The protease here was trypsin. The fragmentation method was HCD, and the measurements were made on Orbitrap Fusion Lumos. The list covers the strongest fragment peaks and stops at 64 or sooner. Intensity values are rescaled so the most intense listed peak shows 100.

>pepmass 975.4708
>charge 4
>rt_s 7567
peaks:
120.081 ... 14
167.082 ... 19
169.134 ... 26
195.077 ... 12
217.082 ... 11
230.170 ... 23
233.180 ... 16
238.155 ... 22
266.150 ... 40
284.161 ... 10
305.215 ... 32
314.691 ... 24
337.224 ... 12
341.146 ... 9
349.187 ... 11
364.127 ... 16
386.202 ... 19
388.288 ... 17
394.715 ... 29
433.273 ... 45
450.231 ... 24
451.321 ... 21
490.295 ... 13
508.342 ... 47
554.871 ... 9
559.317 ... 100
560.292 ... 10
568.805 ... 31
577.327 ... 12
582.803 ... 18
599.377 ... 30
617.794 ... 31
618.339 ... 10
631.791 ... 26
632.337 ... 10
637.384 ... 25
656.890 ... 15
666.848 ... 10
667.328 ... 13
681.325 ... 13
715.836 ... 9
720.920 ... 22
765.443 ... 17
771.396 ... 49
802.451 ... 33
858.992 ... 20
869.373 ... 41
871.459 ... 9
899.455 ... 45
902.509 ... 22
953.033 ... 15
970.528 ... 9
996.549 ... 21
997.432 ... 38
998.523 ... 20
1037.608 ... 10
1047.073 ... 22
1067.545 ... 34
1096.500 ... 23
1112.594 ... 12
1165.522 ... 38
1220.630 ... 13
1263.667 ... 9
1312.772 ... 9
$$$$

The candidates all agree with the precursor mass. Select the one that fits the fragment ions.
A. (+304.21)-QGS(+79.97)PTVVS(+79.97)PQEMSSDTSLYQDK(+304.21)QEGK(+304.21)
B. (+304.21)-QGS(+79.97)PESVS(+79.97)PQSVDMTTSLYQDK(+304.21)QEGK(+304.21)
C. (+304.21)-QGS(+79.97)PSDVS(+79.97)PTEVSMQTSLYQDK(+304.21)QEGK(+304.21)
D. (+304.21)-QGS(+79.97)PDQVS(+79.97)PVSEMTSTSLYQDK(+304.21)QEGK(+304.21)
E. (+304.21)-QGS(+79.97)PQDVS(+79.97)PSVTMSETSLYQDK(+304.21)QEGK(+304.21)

D, i.e. (+304.21)-QGS(+79.97)PDQVS(+79.97)PVSEMTSTSLYQDK(+304.21)QEGK(+304.21). In terms of matched b and y ions, the counts are 14 for A, 14 for B, 14 for C, 21 for D and 16 for E.

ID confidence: 99%
Identified fragments: 217.08 = internal-SE; 266.15 = internal-PVS-H2O; 284.16 = internal-PVS; 305.22 = cleaved tag; 341.15 = internal-PDQ; 364.13 = internal-VS(+79.97)P; 433.27 = b1; 451.32 = y1; 490.30 = b2; 508.34 = y2; 559.32 = b3-H3PO4; 599.38 = y5++; 637.38 = y3; 656.89 = y6++; 720.92 = y7++; 765.44 = y4; 771.40 = b5-H3PO4; 802.45 = y8++; 858.99 = y9++; 869.37 = b5; 899.46 = b6-H3PO4; 902.51 = y10++; 953.03 = y11++; 996.55 = y12++; 997.43 = b6; 998.52 = b7-H3PO4; 1047.07 = y13++; 1096.50 = b7; 1112.59 = y14++; 1165.52 = b8-H3PO4; 1220.63 = y16++; 1312.77 = y6